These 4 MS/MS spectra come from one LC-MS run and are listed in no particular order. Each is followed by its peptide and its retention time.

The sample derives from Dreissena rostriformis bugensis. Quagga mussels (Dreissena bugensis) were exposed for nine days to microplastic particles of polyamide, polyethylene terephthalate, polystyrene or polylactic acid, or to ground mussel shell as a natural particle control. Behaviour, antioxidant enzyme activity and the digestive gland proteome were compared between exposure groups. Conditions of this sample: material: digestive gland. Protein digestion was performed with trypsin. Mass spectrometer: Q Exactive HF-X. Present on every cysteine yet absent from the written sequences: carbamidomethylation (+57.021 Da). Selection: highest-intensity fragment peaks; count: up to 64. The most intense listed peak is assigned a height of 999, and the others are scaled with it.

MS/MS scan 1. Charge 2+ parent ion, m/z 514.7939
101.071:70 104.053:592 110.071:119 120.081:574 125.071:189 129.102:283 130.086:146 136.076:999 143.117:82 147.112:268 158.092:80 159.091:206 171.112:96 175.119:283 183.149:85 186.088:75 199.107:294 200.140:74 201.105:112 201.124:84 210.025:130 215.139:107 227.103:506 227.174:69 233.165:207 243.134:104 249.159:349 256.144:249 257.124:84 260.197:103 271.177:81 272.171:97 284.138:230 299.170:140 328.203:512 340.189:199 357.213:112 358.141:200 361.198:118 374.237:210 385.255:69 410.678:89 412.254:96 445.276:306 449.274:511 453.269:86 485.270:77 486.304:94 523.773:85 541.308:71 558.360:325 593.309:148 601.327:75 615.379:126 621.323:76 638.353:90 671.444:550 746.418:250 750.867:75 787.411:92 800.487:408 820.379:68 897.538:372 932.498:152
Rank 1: MPELLANIK
Estimated probability: 0.99
Fragment assignments: y1+ (147.11), y2+ (260.20), y3+ (374.24), y4+ (445.28), y5+ (558.36), y6+ (671.44), y7+ (800.49), y8+ (897.54), y8++ (449.27), b3+ (358.14), y1-H2O+ (129.10), y1-NH3+ (130.09), y3-NH3+ (357.21), a2+ (201.11), int(LAN) (299.17), int(PEL) (340.19), int(LLAN) (412.25), int(PELL) (453.27), int(PELLAN) (638.35), M immonium (104.05)
RT (min): 95.3

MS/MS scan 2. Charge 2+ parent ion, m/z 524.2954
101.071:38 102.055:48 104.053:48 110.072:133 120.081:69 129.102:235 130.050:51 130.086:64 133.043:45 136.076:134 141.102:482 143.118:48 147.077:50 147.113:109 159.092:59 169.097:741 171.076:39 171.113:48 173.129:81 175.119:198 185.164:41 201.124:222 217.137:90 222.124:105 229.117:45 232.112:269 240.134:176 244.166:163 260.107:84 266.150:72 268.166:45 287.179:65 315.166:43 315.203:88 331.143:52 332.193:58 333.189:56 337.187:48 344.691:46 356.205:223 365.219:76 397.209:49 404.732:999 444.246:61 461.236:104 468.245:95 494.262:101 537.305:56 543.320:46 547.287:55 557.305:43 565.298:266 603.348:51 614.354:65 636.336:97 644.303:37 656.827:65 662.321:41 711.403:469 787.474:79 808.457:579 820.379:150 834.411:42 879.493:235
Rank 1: APAPPAVEAPK
Estimated probability: 0.99
Fragment assignments: y1+ (147.11), y2+ (244.17), y3+ (315.20), y4+ (444.25), y6+ (614.35), y7+ (711.40), y7++ (356.21), y8+ (808.46), y8++ (404.73), y9+ (879.49), b2+ (169.10), b3+ (240.13), b4+ (337.19), y1-H2O+ (129.10), y1-NH3+ (130.09), b3-H2O+ (222.12), a2+ (141.10), int(AV-CO) (143.12), int(AV) (171.11), int(VE-CO) (201.12), int(VE) (229.12), int(PAP) (266.15), int(PAV) (268.17), int(PPAV) (365.22), int(PAVE) (397.21), int(PAVEA) (468.25), int(PPAVE) (494.26), int(PPAVEA) (565.30), E immonium (102.06)
RT (min): 51.9

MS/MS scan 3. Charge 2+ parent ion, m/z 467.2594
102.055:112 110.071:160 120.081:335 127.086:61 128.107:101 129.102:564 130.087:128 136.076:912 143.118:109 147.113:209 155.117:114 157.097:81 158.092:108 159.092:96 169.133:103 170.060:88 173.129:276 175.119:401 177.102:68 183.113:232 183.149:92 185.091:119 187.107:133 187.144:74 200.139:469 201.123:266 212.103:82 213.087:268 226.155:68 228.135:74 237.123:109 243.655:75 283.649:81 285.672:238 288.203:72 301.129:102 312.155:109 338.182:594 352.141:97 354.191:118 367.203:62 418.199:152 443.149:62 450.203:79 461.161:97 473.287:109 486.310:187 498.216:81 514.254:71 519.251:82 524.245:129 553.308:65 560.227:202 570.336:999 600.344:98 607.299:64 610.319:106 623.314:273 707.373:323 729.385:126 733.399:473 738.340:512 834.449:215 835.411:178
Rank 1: VTYPNLAR
Estimated probability: 0.99
Fragment assignments: y1+ (175.12), y4+ (473.29), y5+ (570.34), y5++ (285.67), y6+ (733.40), y6++ (367.20), y7+ (834.45), b2+ (201.12), y1-NH3+ (158.09), y5-NH3+ (553.31), b2-H2O+ (183.11), a2+ (173.13), Y immonium (136.08)
RT (min): 61.1

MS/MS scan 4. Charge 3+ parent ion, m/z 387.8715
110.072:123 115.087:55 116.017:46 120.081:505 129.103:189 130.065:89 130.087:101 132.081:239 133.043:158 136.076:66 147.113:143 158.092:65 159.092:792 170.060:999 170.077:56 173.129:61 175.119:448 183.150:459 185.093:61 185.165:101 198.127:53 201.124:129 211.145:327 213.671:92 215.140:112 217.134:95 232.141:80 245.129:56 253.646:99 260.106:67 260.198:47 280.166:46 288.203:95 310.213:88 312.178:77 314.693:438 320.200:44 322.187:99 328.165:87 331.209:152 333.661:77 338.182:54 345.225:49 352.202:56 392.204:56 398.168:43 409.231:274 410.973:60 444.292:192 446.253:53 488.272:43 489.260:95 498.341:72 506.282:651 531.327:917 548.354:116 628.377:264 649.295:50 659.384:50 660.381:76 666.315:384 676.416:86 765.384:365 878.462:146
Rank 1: WPLVCPPHR
Estimated probability: 0.99
Fragment assignments: y1+ (175.12), y2+ (312.18), y3+ (409.23), y4+ (506.28), y4++ (253.65), y5+ (666.32), y5++ (333.66), y6+ (765.38), y7+ (878.46), y1-NH3+ (158.09), y3-NH3+ (392.20), y4-H2O+ (488.27), y4-NH3+ (489.26), y4-NH3++ (245.13), y5-NH3+ (649.30), int(PLV) (310.21), H immonium (110.07), C(cam) immonium (133.04), W immonium (159.09)
RT (min): 72.0